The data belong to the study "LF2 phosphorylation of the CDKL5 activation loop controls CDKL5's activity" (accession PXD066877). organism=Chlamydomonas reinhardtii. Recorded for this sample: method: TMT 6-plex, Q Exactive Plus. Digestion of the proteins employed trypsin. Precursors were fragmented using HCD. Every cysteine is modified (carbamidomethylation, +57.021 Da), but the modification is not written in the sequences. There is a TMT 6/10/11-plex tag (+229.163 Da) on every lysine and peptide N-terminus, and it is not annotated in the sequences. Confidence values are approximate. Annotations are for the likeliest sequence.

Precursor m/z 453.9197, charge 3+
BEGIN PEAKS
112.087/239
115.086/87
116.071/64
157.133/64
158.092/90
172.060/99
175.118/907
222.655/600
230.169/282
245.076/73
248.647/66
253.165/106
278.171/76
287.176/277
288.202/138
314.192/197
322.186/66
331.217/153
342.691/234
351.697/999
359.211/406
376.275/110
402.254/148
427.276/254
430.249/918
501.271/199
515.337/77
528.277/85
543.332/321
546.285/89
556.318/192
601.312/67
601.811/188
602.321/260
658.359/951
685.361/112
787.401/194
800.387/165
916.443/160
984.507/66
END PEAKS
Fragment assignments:
R-NH3 immonium	112.09
y1-NH3	158.09
y1	175.12
y3 2+	222.66
whole tag	230.17
internal-DE	245.08
y4-H2O 2+	278.17
y4 2+	287.18
y2-NH3	314.19
y2	331.22
y5-H2O 2+	342.69
y5 2+	351.70
b1	359.21
a2	402.25
y3-NH3	427.28
b2	430.25
y8 2+	501.27
a3	515.34
internal-EELR	528.28
b3	543.33
y4-NH3	556.32
b4	658.36
y5-NH3	685.36
b5	787.40
y6-NH3	800.39
b6	916.44
y8-NH3	984.51
What it could be:
1. EALDEELRR (99%)
Modifications: only the fixed ones | Formula: C54[13C]4H99N16[15N]O20 | Backbone bonds with an ion: 8 of 8 | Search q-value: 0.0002 | Source protein: Uncharacterized protein (CHLRE_09g389150v5, A0A2K3DDM6) | Order not fixed by the main ion series: none